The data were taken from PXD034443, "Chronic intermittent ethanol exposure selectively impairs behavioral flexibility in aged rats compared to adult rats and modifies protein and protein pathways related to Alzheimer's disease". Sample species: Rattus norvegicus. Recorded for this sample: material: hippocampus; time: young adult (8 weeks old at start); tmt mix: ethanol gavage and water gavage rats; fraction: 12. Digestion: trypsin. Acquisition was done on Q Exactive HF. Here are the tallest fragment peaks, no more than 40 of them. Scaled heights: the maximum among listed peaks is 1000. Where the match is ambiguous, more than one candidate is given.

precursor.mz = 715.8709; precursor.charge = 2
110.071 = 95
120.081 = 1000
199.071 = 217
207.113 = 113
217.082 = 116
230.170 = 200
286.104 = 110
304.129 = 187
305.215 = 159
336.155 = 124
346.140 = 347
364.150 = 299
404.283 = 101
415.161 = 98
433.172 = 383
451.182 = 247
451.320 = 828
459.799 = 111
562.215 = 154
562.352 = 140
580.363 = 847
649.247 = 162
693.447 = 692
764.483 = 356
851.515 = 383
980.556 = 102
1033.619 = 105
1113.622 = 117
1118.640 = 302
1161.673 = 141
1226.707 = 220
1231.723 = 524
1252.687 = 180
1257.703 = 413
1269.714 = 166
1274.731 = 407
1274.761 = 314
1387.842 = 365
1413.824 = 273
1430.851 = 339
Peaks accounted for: y1 at 451.320; y2 at 580.363; y3 at 693.447; y4 at 764.483; y5 at 851.515; y6 at 980.556; b2 at 217.082; b3 at 364.150; b4 at 451.182; y2-H2O at 562.352; b2-H2O at 199.071; b3-H2O at 346.140; b4-H2O at 433.172; b5-H2O at 562.215; b6-H2O at 649.247; a3 at 336.155; imm(F) at 120.081; intact tag at 305.215
Peptide matches:
1. [+42.0106]-SSFSESALEK[+304.2071] (0.99)
PTMs: acetylation on the N-terminus and a TMTpro tag on K10; Formula: C56[13C]7H100N12[15N]2O23; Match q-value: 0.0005; From protein: Regulation of nuclear pre-mRNA domain-containing protein (Rprd1b, B5DEK0); Protein positions: 2-11